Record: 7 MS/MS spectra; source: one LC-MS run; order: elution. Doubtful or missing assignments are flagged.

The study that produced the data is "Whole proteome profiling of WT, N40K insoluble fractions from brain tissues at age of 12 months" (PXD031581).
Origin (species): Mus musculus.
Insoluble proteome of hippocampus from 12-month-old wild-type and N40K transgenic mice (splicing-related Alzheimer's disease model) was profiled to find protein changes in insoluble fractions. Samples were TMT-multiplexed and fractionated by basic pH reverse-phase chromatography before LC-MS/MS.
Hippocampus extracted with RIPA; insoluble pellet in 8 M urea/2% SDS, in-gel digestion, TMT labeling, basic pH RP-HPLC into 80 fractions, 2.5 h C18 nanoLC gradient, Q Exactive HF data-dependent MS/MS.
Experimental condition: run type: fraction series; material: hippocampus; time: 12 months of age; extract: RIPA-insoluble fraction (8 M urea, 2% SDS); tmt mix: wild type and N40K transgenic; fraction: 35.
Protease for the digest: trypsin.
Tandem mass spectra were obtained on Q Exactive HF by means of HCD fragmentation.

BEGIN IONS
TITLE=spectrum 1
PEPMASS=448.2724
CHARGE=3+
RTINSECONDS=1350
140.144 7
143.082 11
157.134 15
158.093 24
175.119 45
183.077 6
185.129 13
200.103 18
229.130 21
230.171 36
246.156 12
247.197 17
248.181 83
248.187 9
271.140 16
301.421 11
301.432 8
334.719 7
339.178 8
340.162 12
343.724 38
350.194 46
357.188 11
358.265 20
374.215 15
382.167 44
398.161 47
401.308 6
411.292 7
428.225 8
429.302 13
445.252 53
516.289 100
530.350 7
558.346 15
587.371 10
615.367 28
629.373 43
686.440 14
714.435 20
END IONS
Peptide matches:
  [TMT6plex]-KAEGVLAAQAR [0.50]
  K[TMT6plex]AEGVLAAQAR [0.45]
From protein: Laminin subunit beta-2 (Lamb2, Q61292)
Protein's organism: Mus musculus
Neutral mass: 1341.795 Da
Peak identities, assuming the first: 143.082 = int. AA, 157.134 = int. LA-28, 158.093 = y1-17, 175.119 = y1, 185.129 = int. LA, 200.103 = int. AQ, 229.130 = y2-17, 230.171 = tag ion, 246.156 = y2, 271.140 = int. AAQ, 357.188 = y3-17, 358.265 = b1, 374.215 = y3, 401.308 = a2, 411.292 = b2-18, 428.225 = y4-17, 429.302 = b2, 445.252 = y4, 516.289 = y5, 530.350 = a3, 558.346 = b3, 587.371 = a4, 615.367 = b4, 629.373 = y6, 686.440 = a5, 714.435 = b5

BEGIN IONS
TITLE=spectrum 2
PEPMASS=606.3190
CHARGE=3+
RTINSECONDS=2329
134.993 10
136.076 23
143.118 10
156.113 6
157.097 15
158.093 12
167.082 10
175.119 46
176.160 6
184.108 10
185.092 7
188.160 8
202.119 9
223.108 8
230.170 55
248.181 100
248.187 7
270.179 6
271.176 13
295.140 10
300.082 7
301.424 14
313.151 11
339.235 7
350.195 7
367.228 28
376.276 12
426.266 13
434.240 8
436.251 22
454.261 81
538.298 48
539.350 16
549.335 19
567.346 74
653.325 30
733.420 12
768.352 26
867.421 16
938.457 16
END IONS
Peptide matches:
  [TMT6plex]-HSLPSQAVN[Deamidated]DSYLR [0.99]
Modifications: a TMT 6/10/11-plex tag on the N-terminus and deamidation on N9
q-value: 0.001
From protein: Glutamate receptor ionotropic, NMDA 2A (Grin2a, P35436)
Protein's organism: Mus musculus
Neutral mass: 1815.935 Da
Peak identities: 136.076 = immonium Y, 157.097 = int. PS-28, 158.093 = y1-17, 167.082 = int. PS-18, 175.119 = y1, 185.092 = int. PS, 230.170 = tag ion, 271.176 = y2-17, 295.140 = int. PSQ-18, 313.151 = int. PSQ, 339.235 = a1, 367.228 = b1, 426.266 = a2, 434.240 = y3-17, 436.251 = b2-18, 454.261 = b2, 538.298 = y4, 539.350 = a3, 549.335 = b3-18, 567.346 = b3, 653.325 = y5, 733.420 = b5-18, 768.352 = y6, 867.421 = y7, 938.457 = y8

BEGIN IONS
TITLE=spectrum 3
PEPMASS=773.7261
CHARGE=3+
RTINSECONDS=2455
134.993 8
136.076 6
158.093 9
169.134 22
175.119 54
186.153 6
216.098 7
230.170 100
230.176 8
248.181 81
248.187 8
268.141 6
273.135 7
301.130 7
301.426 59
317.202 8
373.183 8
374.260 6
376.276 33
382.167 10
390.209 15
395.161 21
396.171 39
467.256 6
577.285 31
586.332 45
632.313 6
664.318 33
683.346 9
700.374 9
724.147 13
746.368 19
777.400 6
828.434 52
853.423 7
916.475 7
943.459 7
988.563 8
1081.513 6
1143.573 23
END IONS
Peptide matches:
  [TMT6plex]-SMESLRQDSLN[Deamidated]QNPVSQR [0.99]
Modifications: a TMT 6/10/11-plex tag on the N-terminus and deamidation on N11
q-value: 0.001
From protein: Glutamate receptor ionotropic, NMDA 2A (Grin2a, P35436)
Protein's organism: Mus musculus
Neutral mass: 2318.156 Da
Peak identities: 158.093 = y1-17, 175.119 = y1, 216.098 = int. SQ, 230.170 = tag ion, 317.202 = b1, 373.183 = y3-17, 390.209 = y3, 467.256 = b6^2, 577.285 = b3, 586.332 = y5, 632.313 = b9^2, 664.318 = b4, 683.346 = y6-17, 700.374 = y6, 746.368 = b11^2, 777.400 = b5, 828.434 = y7, 916.475 = b6-17, 943.459 = y8, 1143.573 = y10

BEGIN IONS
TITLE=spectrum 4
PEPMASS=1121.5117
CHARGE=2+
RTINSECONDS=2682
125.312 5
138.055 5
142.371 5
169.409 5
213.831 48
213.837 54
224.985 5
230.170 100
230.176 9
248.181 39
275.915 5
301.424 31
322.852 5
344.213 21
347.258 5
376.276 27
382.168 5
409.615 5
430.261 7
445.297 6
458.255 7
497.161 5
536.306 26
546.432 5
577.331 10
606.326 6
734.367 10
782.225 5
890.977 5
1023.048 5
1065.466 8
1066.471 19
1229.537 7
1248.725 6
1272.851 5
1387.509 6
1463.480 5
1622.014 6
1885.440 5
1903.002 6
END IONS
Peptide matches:
  [TMT6plex]-NNFESEDYC[Carbamidomethyl]M[Oxidation]AVC[Carbamidomethyl]K[TMT6plex] isolated at M+1 [0.85]
  other [0.15]
Modifications: a TMT 6/10/11-plex tag on the N-terminus, carbamidomethylation on C9, oxidation on M10, carbamidomethylation on C13 and a TMT 6/10/11-plex tag on K14
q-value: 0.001
Neutral mass: 2241.009 Da (M+1 peak)
Peak identities: 230.170 = tag ion, 344.213 = b1, 376.276 = y1, 430.261 = a2, 458.255 = b2, 536.306 = y2, 577.331 = a3, 734.367 = b4, 1065.466 = b7, 1066.471 = b7 M+1

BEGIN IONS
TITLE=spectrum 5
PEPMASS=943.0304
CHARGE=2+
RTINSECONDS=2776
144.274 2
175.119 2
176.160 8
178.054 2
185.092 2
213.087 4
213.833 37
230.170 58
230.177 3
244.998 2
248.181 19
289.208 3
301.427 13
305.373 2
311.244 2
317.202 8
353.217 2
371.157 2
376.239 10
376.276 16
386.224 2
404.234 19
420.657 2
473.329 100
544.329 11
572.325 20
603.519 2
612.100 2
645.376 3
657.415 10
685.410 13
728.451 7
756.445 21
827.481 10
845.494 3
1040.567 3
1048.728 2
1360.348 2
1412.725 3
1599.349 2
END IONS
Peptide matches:
  [TMT6plex]-SSPALAAPDASVDPK[TMT6plex] isolated at M+1 [0.99]
Modifications: a TMT 6/10/11-plex tag on the N-terminus and a TMT 6/10/11-plex tag on K15
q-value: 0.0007
From protein: AT-rich interactive domain-containing protein 1B (Arid1b, E9Q4N7)
Protein's organism: Mus musculus
Neutral mass: 1884.046 Da (M+1 peak)
Peak identities: 185.092 = int. SP, 213.087 = int. PD, 230.170 = tag ion, 289.208 = a1, 317.202 = b1, 353.217 = int. PALA, 371.157 = int. PDAS, 376.239 = a2, 376.276 = y1, 386.224 = b2-18, 404.234 = b2, 473.329 = y2, 544.329 = a4, 572.325 = b4, 657.415 = a5, 685.410 = b5, 728.451 = a6, 756.445 = b6, 827.481 = b7, 845.494 = y6

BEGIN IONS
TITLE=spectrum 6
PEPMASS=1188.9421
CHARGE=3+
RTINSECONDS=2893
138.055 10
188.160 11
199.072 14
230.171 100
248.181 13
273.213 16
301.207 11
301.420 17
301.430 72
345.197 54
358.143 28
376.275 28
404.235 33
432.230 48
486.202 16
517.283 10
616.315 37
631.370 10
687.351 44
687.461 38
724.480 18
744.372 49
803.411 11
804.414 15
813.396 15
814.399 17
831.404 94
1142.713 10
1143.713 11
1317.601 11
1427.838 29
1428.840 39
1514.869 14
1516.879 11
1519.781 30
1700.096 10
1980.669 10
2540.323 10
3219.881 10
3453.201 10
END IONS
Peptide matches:
  [TMT6plex]-DSPSAGSPMEQSESTLSQSPTSPTTRPTLK[TMT6plex] isolated at M+2 [0.85]
  other [0.15]
Modifications: a TMT 6/10/11-plex tag on the N-terminus and a TMT 6/10/11-plex tag on K30
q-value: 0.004
From protein: Rho guanine nucleotide exchange factor 17 (Arhgef17, Q80U35)
Protein's organism: Mus musculus
Neutral mass: 3563.804 Da (M+2 peak)
Peak identities: 230.171 = tag ion, 345.197 = b1, 358.143 = int. PME, 376.275 = y1, 404.235 = a2, 432.230 = b2, 486.202 = int. PMEQ, 616.315 = b4, 687.351 = b5, 687.461 = y4, 744.372 = b6, 803.411 = a7, 804.414 = a7 M+1, 813.396 = b7-18, 814.399 = b7-18 M+1, 831.404 = b7, 1142.713 = y8, 1143.713 = y8 M+1, 1427.838 = y11, 1428.840 = y11 M+1, 1514.869 = y12

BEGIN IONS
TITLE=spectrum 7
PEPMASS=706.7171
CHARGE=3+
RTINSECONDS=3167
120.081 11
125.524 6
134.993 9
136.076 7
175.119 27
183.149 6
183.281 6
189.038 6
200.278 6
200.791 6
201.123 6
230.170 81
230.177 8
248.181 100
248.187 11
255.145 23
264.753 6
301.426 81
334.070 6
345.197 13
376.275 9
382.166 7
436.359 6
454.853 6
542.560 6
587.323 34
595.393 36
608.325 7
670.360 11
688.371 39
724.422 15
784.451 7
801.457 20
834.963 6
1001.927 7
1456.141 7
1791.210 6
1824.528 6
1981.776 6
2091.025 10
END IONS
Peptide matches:
  [TMT6plex]-DIETLPPNM[Oxidation]HEPIIPR isolated at M+1 [0.70]
  [TMT6plex]-DIETLPP[Oxidation]NMHEPIIPR isolated at M+1 [0.10]
  [TMT6plex]-DIETLP[Oxidation]PNMHEPIIPR isolated at M+1 [0.10]
  other [0.10]
From protein: WD repeat and FYVE domain-containing protein 3 (Wdfy3, Q6VNB8)
Protein's organism: Mus musculus
Neutral mass: 2117.129 Da (M+1 peak)
Peak identities, assuming the first: 175.119 = y1, 230.170 = tag ion, 255.145 = y2-17, 345.197 = b1, 587.323 = b3, 595.393 = y5, 670.360 = b4-18, 688.371 = b4, 801.457 = b5